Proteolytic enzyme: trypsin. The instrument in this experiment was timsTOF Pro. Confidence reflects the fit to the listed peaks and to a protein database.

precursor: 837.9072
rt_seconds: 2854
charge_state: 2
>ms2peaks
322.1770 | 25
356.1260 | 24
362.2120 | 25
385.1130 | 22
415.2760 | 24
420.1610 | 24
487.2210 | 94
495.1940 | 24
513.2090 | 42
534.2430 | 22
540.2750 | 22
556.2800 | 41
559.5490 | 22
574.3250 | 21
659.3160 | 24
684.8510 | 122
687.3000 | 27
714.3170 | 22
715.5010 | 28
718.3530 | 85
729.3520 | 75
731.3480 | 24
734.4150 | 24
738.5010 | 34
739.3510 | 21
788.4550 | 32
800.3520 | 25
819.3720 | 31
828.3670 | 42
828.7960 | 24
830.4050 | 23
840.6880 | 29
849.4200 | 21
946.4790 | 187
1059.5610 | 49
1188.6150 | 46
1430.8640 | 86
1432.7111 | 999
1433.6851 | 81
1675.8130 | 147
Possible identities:
1. IEPM[Oxidation]ELPSTADINTK (prob. 0.90)
PTMs: oxidation on M4
Elemental formula: C71H119N17O27S
Calculated monoisotopic mass: 1673.8182 Da
Intensity explained: 56%
Bonds covered: 5 of 14
Observed mass: 1673.800 Da
Assigned peaks:
b3-H2O 322.1770
b4 487.2210
y12-H2O 2+ 659.3160
b6 729.3520
y8 849.4200
y9 946.4790
y10 1059.5610
y11 1188.6150
y13 1432.7111